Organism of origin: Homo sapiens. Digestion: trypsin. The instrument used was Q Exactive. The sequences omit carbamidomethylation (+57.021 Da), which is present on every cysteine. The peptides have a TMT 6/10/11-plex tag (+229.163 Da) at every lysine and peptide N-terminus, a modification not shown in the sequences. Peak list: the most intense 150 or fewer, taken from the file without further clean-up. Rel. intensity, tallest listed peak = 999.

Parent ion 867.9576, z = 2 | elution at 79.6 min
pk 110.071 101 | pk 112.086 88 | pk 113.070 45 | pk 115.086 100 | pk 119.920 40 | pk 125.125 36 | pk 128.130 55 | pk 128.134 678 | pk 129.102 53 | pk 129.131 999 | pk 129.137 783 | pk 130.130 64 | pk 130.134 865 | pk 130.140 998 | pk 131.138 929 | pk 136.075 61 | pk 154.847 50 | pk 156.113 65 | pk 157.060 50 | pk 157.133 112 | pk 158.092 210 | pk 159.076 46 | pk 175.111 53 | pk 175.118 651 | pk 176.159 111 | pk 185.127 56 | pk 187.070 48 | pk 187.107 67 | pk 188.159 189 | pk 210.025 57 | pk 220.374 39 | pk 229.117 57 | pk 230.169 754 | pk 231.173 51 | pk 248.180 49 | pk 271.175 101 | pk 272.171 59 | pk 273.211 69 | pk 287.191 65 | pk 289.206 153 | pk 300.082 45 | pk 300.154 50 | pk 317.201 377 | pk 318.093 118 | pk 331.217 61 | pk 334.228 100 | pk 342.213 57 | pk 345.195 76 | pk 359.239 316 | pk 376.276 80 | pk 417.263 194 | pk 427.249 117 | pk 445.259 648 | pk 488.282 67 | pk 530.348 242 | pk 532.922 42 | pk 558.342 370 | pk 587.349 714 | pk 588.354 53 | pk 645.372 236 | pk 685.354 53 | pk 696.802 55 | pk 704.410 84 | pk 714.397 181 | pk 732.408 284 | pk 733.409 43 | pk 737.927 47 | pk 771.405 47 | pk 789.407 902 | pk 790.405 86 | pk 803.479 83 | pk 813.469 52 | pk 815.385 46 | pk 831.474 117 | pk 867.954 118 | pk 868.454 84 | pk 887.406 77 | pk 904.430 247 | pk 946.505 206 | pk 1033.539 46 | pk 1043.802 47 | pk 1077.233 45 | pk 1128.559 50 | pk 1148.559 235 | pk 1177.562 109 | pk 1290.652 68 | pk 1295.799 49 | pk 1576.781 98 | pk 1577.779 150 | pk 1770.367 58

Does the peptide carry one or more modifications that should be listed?
Yes. Mods: deamidation on N7.

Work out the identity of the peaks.
175.118 y1 +R
359.239 y3 +AL
488.282 y4 +E
587.349 y5 +V
789.407 y7 +SD
904.430 y8 +N(+0.98)
1177.562 y11 +SSV
1290.652 y12 +I
317.201 b1 +S
445.259 b2 +Q
558.342 b3 +I
645.372 b4 +S
732.408 b5 +S
831.474 b6 +V
946.505 b7 +N(+0.98)
1033.539 b8 +S
1148.559 b9 +D
158.092 y1-NH3
271.175 y2-NH3
342.213 y3-NH3
685.354 y6-NH3
771.405 y7-H2O
887.406 y8-NH3
427.249 b2-H2O
714.397 b5-H2O
813.469 b6-H2O
289.206 a1
417.263 a2
530.348 a3
704.410 a5
803.479 a6
867.954 parent++
157.133 internal AL-CO
185.127 internal AL
187.107 internal SV
229.117 internal VE
300.082 internal N(+0.98)SD-H2O
300.154 internal VEA
318.093 internal N(+0.98)SD
112.086 imm(R-NH3)
230.169 tag ion
128.130 tag reporter
128.134 tag reporter
129.131 tag reporter
129.137 tag reporter
130.130 tag reporter
130.134 tag reporter
130.140 tag reporter
131.138 tag reporter
231.173 tag ion iso1
588.354 y5 iso1
733.409 b5 iso1
790.405 y7 iso1
868.454 parent++ iso1

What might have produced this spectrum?
SQISSVN(+0.98)SDVEALR
Probability: 0.99
Other candidates: none

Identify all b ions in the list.
b1, b2, b3, b4, b5, b6, b7, b8 and b9.

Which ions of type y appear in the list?
y1, y3, y4, y5, y7, y8, y11 and y12.